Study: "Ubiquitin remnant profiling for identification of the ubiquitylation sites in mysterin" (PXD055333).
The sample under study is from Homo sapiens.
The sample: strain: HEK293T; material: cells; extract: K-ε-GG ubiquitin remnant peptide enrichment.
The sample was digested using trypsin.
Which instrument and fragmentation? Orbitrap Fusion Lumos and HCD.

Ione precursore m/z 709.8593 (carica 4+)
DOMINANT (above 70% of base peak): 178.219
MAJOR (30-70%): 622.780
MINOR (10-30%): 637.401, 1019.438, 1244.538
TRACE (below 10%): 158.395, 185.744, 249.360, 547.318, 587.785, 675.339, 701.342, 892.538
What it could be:
  KAPLNIPGTPVLEDFPQNDDEK(+114.04)ER - 60%
  something unlisted - 40%
Measured neutral mass: 2835.408 Da
Explained peaks:
622.780 → y9^2
1244.538 → y9
637.401 → b6
1019.438 → y7
892.538 → b9
675.339 → y4